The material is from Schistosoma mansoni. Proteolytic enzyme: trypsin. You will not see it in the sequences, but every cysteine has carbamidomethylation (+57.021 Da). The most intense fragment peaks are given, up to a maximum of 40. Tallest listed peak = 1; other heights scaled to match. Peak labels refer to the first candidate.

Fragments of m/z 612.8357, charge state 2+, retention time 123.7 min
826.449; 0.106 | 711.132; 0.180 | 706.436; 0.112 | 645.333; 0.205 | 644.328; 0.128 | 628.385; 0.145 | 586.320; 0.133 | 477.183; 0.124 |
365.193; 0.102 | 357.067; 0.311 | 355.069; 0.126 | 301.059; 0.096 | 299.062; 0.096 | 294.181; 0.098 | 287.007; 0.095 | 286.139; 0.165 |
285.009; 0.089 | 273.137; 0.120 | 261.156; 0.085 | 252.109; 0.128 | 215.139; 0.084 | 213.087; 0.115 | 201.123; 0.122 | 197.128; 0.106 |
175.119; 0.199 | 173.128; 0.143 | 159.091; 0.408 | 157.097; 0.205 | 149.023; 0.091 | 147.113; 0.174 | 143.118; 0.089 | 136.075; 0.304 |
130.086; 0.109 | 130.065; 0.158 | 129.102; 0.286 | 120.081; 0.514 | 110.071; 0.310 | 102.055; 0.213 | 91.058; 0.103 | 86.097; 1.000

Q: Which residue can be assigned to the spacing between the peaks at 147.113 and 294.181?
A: Gap of 147.068 observed, consistent with residue mass 147.068 for phenylalanine (F).

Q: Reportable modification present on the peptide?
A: None.

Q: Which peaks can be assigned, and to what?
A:
  147.113 y(1)
  294.181 y(2)
  826.449 y(7)
  157.097 b(2)
  286.139 b(3)
  130.086 y(1)-NH3
  129.102 a(2)
  86.097 imm L/I
  102.055 imm E
  120.081 imm F

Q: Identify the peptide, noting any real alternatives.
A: VGEIFGNTIFK - 0.99

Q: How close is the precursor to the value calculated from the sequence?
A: The expected m/z is 612.8348, making the error +1.5 ppm.

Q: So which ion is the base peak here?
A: Peak at m/z 86.097, assigned imm L/I: the immonium ion of leucine or isoleucine.

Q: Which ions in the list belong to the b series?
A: b2 and b3.

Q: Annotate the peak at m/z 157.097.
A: m/z 157.097 is assigned as b(2), that is, the first 2 residues (VG), charge 1+.